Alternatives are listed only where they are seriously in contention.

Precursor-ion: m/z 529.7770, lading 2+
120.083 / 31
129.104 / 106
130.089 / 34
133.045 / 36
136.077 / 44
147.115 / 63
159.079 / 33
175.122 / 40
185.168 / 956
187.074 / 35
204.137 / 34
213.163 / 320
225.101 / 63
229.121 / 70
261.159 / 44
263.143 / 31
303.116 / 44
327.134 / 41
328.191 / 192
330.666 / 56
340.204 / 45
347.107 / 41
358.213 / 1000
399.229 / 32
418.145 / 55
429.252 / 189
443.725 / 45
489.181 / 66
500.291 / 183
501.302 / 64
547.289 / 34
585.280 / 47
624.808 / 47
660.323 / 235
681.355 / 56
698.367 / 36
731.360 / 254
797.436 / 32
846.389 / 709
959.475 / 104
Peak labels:
- y1, 147.12
- y2, 204.14
- y3, 261.16
- y4, 358.21
- y5, 429.25
- y6, 500.29
- y7, 660.32
- y7^2, 330.67
- y8, 731.36
- y9, 846.39
- y10, 959.48
- b2, 213.16
- b3, 328.19
- b4, 399.23
- y1-H2O, 129.10
- y1-NH3, 130.09
- y4-H2O, 340.20
- a2, 185.17
- internal DA-CO, 159.08
- internal DA, 187.07
- internal LD, 229.12
- internal AC(cam)A, 303.12
- internal DAC(cam), 347.11
- internal DAC(cam)A, 418.15
- Imm-C(cam), 133.05
Candidates, best first:
1. VLDAC(cam)AAPGGK	99%
Chemical formula: C44H75N13O15S; Precursor error: +15.9 ppm; Bonds covered: 10 of 10

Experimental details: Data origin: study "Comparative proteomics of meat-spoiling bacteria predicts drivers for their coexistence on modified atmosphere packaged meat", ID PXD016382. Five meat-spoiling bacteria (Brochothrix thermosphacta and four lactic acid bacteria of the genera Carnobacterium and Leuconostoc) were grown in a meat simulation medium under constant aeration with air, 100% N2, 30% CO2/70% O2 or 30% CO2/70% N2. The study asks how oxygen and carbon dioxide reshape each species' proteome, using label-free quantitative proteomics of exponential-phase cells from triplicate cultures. Sample conditions: material: bacterial cells; medium: meat simulation medium; time: exponential growth phase. The protease used was trypsin. The peptide ions were fragmented by HCD; the mass spectrometer was Q Exactive HF-X.